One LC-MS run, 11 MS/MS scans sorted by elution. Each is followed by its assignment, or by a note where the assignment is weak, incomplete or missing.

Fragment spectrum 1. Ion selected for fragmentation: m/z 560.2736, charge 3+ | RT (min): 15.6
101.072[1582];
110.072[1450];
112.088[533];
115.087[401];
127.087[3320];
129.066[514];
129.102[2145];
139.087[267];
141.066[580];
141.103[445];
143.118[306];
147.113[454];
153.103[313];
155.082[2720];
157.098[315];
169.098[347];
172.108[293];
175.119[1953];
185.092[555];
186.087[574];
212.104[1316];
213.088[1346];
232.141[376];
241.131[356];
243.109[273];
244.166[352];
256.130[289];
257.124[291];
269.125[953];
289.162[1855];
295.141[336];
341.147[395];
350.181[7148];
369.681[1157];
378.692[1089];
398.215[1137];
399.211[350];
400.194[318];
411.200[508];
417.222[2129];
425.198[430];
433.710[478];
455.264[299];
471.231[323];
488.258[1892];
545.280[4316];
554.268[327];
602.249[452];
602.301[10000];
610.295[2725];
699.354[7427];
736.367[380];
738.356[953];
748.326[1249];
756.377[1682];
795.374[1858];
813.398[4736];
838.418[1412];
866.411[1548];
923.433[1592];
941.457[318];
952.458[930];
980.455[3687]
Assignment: GPSRPDQGAGGPGGAQGGR
Chance of being right: 99%
Monoisotopic mass: 1677.7931 Da
Bond coverage: 15 of 18
Measured neutral mass: 1677.799 Da
Cleavage: one end was not made by the enzyme
Peaks accounted for:
y1: 175.119
y2: 232.141
y3: 289.162
y4: 417.222
y5: 488.258
y6: 545.280
y7: 602.301
y8: 699.354
y8++: 350.181
y9: 756.377
y9++: 378.692
y10: 813.398
y12: 941.457
y12++: 471.231
b2: 155.082
b4: 398.215
b6: 610.295
b7: 738.356
b7++: 369.681
b8: 795.374
b9: 866.411
b9++: 433.710
b10: 923.433
b11: 980.455
y4-H2O: 399.211
y4-NH3: 400.194
b9-NH3++: 425.198
a2: 127.087
a9: 838.418
a11: 952.458
parent-H2O+++: 554.268
internal GA: 129.066
internal PS-CO: 157.098
internal PS: 185.092
internal QG: 186.087
internal GGP: 212.104
internal PD: 213.088
internal QGG: 243.109
internal QGA: 257.124
internal GGPG: 269.125
internal PDQ: 341.147
internal PGGAQ: 411.200
imm(Q): 101.072
imm(R-NH3): 112.088

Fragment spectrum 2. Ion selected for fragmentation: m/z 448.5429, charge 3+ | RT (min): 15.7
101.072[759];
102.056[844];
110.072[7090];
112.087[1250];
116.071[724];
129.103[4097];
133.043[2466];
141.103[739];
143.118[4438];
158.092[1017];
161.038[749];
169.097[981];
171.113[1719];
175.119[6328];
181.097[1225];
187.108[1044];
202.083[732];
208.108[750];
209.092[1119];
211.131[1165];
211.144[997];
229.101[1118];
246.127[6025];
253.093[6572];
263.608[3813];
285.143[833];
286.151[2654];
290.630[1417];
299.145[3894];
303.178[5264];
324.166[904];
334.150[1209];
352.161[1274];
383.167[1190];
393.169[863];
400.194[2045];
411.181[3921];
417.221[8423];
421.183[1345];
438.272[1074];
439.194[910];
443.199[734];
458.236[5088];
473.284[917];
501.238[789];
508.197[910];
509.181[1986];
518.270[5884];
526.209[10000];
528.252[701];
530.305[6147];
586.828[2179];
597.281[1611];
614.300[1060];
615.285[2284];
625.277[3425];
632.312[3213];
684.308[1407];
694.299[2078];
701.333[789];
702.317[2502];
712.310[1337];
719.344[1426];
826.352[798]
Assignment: C[Carbamidomethyl]IHDVSNTNQR
Chance of being right: 99%
Monoisotopic mass: 1342.6048 Da
Bond coverage: 8 of 10
Measured neutral mass: 1342.607 Da
Cleavage: one end was not made by the enzyme
Peaks accounted for:
y1: 175.119
y2: 303.178
y3: 417.221
y4: 518.270
y5: 632.312
y6: 719.344
b3: 411.181
b4: 526.209
b4++: 263.608
b5: 625.277
b6: 712.310
b7: 826.352
y1-NH3: 158.092
y2-NH3: 286.151
y3-NH3: 400.194
y4-NH3: 501.238
y5-H2O: 614.300
y5-NH3: 615.285
y6-H2O: 701.333
y6-NH3: 702.317
b3-H2O: 393.169
b4-H2O: 508.197
b6-H2O: 694.299
a1: 133.043
a2: 246.127
a5: 597.281
internal VS-H2O: 169.097
internal VS: 187.108
internal SN: 202.083
internal HD: 253.093
internal HDV: 352.161
internal HDVS: 439.194
imm(Q): 101.072
imm(H): 110.072
imm(R-NH3): 112.087

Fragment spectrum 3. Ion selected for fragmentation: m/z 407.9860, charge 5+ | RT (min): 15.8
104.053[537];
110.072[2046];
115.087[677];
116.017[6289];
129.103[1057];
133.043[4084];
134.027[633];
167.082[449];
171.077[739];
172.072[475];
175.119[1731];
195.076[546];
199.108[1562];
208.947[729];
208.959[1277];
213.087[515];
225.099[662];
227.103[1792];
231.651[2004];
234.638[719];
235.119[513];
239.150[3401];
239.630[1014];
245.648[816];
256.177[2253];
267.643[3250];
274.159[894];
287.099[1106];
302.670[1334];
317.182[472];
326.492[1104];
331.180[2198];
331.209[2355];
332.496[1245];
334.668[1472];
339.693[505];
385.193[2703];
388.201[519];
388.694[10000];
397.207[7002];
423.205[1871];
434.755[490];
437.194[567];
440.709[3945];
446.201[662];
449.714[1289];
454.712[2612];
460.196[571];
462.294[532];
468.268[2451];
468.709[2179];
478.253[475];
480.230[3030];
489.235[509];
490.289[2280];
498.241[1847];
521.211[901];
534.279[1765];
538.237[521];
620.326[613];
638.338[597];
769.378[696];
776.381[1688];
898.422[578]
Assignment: unidentified
Measured neutral mass: 2034.894 Da

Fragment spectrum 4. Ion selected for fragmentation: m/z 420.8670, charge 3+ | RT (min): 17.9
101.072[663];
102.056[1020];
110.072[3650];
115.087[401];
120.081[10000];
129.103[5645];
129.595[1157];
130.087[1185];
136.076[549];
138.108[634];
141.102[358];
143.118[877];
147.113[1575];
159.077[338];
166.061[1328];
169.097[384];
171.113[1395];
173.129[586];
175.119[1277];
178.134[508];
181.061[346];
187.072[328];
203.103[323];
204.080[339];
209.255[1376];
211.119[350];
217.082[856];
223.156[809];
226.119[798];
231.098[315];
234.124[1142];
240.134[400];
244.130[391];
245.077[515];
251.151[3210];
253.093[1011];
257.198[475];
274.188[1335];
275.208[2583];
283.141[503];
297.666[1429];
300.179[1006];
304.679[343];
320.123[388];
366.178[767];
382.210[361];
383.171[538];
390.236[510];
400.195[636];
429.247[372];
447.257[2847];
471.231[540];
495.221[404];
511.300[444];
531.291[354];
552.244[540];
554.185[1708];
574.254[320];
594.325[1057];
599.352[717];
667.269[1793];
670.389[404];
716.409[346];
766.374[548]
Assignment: LHDEGDFGDKK
Chance of being right: 99%
Monoisotopic mass: 1259.5782 Da
Bond coverage: 10 of 10
Measured neutral mass: 1259.579 Da
Cleavage: one end was not made by the enzyme
Peaks accounted for:
y1: 147.113
y2: 275.208
y2++: 138.108
y3: 390.236
y4: 447.257
y5: 594.325
y5++: 297.666
y7: 766.374
y10++: 574.254
y10+++: 383.171
b2: 251.151
b3: 366.178
b4: 495.221
b5: 552.244
b6: 667.269
y1-H2O: 129.103
y1-NH3: 130.087
y2-H2O: 257.198
y2-NH3++: 129.595
y4-H2O: 429.247
a2: 223.156
internal EG-CO: 159.077
internal EG: 187.072
internal DE-CO: 217.082
internal DK: 244.130
internal DE: 245.077
internal HD: 253.093
internal GDF: 320.123
imm(E): 102.056
imm(H): 110.072
imm(F): 120.081

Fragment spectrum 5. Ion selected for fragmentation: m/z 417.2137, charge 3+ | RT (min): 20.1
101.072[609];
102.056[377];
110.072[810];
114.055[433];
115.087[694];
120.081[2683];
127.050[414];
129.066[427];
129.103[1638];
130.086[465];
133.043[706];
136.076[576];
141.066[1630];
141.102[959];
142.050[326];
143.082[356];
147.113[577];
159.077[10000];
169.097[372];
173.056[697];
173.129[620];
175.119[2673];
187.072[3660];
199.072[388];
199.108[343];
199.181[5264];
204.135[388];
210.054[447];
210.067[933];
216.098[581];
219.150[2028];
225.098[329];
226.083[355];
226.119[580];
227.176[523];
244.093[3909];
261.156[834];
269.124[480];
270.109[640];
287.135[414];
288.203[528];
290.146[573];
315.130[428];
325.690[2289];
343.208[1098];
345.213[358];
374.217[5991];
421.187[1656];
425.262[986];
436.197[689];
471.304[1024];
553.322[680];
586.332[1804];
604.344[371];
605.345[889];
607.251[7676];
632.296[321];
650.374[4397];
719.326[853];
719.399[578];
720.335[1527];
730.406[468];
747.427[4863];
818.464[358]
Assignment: DAGDAAPPQHLR via the M+2 peak
Chance of being right: 99%
Monoisotopic mass: 1246.6054 Da
Bond coverage: 9 of 11
Measured neutral mass: 1248.619 Da (M+2 peak)
Peaks accounted for:
y1: 175.119
y2: 288.203
y3: 425.262
y4: 553.322
y5: 650.374
y5++: 325.690
y6: 747.427
y6++: 374.217
y7: 818.464
b2: 187.072
b3: 244.093
y6-NH3: 730.406
b3-H2O: 226.083
a2: 159.077
a3: 216.098
internal AA-CO: 115.087
internal AG: 129.066
internal AP-CO: 141.102
internal AA: 143.082
internal AP: 169.097
internal GD: 173.056
internal PQ: 226.119
internal AGDA: 315.130
imm(Q): 101.072
imm(H): 110.072

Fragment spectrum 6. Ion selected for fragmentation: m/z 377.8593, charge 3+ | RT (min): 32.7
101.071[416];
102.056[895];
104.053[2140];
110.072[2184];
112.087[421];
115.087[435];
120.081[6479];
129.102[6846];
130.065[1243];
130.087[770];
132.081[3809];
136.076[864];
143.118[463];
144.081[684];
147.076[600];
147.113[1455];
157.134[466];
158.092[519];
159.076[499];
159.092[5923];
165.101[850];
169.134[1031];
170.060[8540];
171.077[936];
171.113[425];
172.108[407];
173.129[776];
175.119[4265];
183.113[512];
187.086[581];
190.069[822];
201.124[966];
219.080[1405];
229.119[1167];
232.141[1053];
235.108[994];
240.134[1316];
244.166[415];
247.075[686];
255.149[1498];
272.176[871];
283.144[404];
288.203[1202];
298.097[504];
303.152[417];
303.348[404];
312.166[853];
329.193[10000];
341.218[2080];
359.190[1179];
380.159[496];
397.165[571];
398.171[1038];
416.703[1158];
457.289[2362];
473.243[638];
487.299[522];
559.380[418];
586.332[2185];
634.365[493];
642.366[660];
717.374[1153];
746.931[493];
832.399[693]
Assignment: WLDMEKPGR
Chance of being right: 99%
Monoisotopic mass: 1130.5543 Da
Bond coverage: 8 of 8
Measured neutral mass: 1130.556 Da
Cleavage: one end was not made by the enzyme
Peaks accounted for:
y1: 175.119
y2: 232.141
y3: 329.193
y3++: 165.101
y4: 457.289
y5: 586.332
y6: 717.374
y6++: 359.190
y7: 832.399
y7++: 416.703
y8++: 473.243
y1-NH3: 158.092
y3-NH3: 312.166
a2: 272.176
imm(E): 102.056
imm(M): 104.053
imm(R-NH3): 112.087
imm(W): 159.092

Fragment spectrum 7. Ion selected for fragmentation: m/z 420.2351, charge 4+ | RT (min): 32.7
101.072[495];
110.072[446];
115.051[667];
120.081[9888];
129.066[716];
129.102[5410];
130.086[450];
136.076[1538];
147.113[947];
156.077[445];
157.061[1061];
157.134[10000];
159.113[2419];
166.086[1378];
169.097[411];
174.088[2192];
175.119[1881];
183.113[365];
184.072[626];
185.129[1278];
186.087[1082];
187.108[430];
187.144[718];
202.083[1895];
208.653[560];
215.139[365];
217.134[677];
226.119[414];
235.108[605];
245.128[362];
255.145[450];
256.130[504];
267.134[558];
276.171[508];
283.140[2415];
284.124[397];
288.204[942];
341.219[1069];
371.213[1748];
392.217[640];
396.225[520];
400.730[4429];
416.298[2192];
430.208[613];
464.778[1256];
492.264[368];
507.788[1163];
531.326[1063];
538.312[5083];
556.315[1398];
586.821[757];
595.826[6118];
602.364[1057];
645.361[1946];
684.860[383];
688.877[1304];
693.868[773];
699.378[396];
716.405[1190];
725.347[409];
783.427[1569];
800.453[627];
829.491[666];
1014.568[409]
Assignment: AINSVDFKPQRPFR via the M+3 peak
Chance of being right: 99%
Monoisotopic mass: 1673.9002 Da
Bond coverage: 8 of 13
Measured neutral mass: 1676.911 Da (M+3 peak)
Peaks accounted for:
y1: 175.119
y6: 800.453
y6++: 400.730
y7++: 464.778
y8++: 538.312
y9++: 595.826
y10++: 645.361
y11++: 688.877
b2: 185.129
y6-NH3: 783.427
y6-NH3++: 392.217
y9-H2O++: 586.821
a2: 157.134
internal SV-CO: 159.113
internal SV-H2O: 169.097
internal NS-CO: 174.088
internal NS-H2O: 184.072
internal SV: 187.108
internal NS: 202.083
internal PF-CO: 217.134
internal PQ: 226.119
internal PF: 245.128
internal FK: 276.171
imm(Q): 101.072
imm(F): 120.081

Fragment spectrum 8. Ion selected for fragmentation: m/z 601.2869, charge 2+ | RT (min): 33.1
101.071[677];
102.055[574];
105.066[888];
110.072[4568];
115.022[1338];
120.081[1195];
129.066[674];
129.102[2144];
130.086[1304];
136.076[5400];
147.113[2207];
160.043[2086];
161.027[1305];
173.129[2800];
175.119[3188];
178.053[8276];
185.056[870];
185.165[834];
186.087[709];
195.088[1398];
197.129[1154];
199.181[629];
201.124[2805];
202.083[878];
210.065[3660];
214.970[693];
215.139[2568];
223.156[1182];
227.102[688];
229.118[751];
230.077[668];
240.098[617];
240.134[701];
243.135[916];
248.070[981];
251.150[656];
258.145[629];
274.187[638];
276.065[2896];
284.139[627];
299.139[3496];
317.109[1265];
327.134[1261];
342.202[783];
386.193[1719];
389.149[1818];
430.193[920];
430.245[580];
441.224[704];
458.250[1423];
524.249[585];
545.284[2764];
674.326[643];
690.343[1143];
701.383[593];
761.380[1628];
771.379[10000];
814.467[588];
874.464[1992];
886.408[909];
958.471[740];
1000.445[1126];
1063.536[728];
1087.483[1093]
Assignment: LSNDPESPWR via the M+1 peak
Chance of being right: 99%
Monoisotopic mass: 1199.5571 Da
Bond coverage: 8 of 9
Measured neutral mass: 1200.559 Da (M+1 peak)
Peaks accounted for:
y1: 175.119
y3: 458.250
y4: 545.284
y5: 674.326
y6: 771.379
y6++: 386.193
y7: 886.408
y8: 1000.445
y9: 1087.483
b2: 201.124
b4: 430.193
y3-NH3: 441.224
a2: 173.129
internal SND: 317.109
imm(E): 102.055

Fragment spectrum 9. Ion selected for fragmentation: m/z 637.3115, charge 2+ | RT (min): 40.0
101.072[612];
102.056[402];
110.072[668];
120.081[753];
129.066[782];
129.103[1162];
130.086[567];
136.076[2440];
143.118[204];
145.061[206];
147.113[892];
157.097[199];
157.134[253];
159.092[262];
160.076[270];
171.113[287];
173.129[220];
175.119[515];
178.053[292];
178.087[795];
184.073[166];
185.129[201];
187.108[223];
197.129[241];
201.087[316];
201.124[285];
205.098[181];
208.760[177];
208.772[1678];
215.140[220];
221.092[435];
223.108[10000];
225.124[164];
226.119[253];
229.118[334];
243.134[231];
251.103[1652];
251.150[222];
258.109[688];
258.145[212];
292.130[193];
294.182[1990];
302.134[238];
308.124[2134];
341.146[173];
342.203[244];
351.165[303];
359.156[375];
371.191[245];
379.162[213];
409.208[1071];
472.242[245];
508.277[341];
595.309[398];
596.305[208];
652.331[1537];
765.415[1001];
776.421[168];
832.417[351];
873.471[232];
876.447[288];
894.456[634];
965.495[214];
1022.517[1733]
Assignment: SYGAELGSVDFK via the M+1 peak
Chance of being right: 99%
Monoisotopic mass: 1271.6034 Da
Bond coverage: 10 of 11
Measured neutral mass: 1272.608 Da (M+1 peak)
Peaks accounted for:
y1: 147.113
y2: 294.182
y3: 409.208
y4: 508.277
y5: 595.309
y6: 652.331
y7: 765.415
y8: 894.456
y9: 965.495
y10: 1022.517
b2: 251.103
b3: 308.124
b4: 379.162
y1-H2O: 129.103
y1-NH3: 130.086
y8-H2O: 876.447
a2: 223.108
a4: 351.165
internal GA-CO: 101.072
internal GA: 129.066
internal LG-CO: 143.118
internal GS: 145.061
internal LG: 171.113
internal SV: 187.108
internal AE: 201.087
internal EL-CO: 215.140
internal YG: 221.092
internal EL-H2O: 225.124
internal EL: 243.134
internal GAE: 258.109
internal LGS: 258.145
internal YGA: 292.130
internal SVD: 302.134
internal GSVD: 359.156
internal GAEL: 371.191
imm(E): 102.056
imm(F): 120.081
imm(Y): 136.076

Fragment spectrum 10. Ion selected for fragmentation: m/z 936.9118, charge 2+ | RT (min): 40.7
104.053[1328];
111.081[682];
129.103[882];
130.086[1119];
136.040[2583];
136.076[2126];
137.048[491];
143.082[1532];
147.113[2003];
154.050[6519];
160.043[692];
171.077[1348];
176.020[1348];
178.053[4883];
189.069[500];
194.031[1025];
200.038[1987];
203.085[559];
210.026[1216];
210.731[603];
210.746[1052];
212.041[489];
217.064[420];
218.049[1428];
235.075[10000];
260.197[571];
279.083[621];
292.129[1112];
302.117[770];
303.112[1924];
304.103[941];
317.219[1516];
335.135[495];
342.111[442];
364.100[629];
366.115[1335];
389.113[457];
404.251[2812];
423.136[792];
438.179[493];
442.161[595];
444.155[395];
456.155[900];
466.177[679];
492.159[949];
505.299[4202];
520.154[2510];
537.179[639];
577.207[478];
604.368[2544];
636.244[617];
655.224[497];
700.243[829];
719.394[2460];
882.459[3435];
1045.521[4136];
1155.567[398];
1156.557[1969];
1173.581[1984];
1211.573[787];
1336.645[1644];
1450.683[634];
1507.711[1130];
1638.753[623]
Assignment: SM[Oxidation]MGNYQYYN[Deamidated]VTSGIK
Chance of being right: 99%
Monoisotopic mass: 1871.8070 Da
Bond coverage: 14 of 15
Measured neutral mass: 1871.809 Da
Peaks accounted for:
y1: 147.113
y2: 260.197
y3: 317.219
y4: 404.251
y5: 505.299
y6: 604.368
y7: 719.394
y8: 882.459
y9: 1045.521
y10: 1173.581
y11: 1336.645
y12: 1450.683
y13: 1507.711
y14: 1638.753
b2: 235.075
b3: 366.115
b4: 423.136
b5: 537.179
b6: 700.243
y1-H2O: 129.103
y1-NH3: 130.086
y10-H2O: 1155.567
y10-NH3: 1156.557
b2-CH4SO: 171.077
b2-H2O: 217.064
b3-CH4SO: 302.117
b5-NH3: 520.154
b6-CH4SO: 636.244
internal MG: 189.069
internal M[Oxidation]M: 279.083
internal YQ: 292.129
internal MGN: 303.112
internal GNY: 335.135
internal YYN[Deamidated]: 442.161
internal MGNY: 466.177
imm(M): 104.053
imm(Y): 136.076

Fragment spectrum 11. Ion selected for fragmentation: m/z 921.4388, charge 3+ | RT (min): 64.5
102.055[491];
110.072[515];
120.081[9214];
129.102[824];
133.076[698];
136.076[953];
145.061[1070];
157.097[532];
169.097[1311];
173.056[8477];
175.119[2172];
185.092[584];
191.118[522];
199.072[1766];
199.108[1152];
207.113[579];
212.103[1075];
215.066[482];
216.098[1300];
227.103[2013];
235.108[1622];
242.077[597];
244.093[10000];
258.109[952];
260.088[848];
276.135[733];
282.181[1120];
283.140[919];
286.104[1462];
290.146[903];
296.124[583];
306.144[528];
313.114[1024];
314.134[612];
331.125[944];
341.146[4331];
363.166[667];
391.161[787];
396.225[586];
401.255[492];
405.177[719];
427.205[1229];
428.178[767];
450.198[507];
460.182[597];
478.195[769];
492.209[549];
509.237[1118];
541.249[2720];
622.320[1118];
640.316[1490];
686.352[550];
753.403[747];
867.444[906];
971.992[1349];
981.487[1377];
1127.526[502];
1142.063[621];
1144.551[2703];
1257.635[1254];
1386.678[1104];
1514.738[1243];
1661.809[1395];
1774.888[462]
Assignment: DGAFSPENPALFQEIYNNLVNHDR via the M+2 peak
Chance of being right: 90%
Competing matches: DGAFSPEN[Deamidated]PALFQEIYNNLVNHDR via the M+1 peak (5%)
The extra dalton could be deamidation or an isotope peak.
Monoisotopic mass: 2759.2940 Da
Bond coverage: 19 of 23
Measured neutral mass: 2761.295 Da (M+2 peak)
Peaks accounted for (top candidate):
y1: 175.119
y2: 290.146
y3: 427.205
y4: 541.249
y5: 640.316
y6: 753.403
y7: 867.444
y8: 981.487
y9: 1144.551
y10: 1257.635
y11: 1386.678
y12: 1514.738
y13: 1661.809
y14: 1774.888
y16++: 971.992
y19++: 1142.063
b2: 173.056
b3: 244.093
b4: 391.161
b5: 478.195
y9-NH3: 1127.526
b5-H2O: 460.182
a2: 145.061
a3: 216.098
a4: 363.166
a5: 450.198
internal SP-CO: 157.097
internal PA: 169.097
internal SP: 185.092
internal PE-CO: 199.108
internal FS-CO: 207.113
internal NP: 212.103
internal PE: 227.103
internal FS: 235.108
internal QE: 258.109
internal FQ: 276.135
internal PAL: 282.181
internal NPA: 283.140
internal SPE-H2O: 296.124
internal AFS: 306.144
internal SPE: 314.134
internal PEN: 341.146
internal NPAL: 396.225
internal FQE: 405.177
internal SPEN: 428.178
internal PENPA: 509.237
internal PENPAL: 622.320
internal PALFQE: 686.352
imm(E): 102.055
imm(H): 110.072
imm(F): 120.081
imm(Y): 136.076

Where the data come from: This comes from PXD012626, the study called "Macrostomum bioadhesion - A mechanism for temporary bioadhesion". The analysed material came from Macrostomum lignano. The sample: strain: DV1; material: tail tissue; extract: deglycosylated. Digested with trypsin. Peptides were fragmented with HCD and the spectra were recorded on Q Exactive.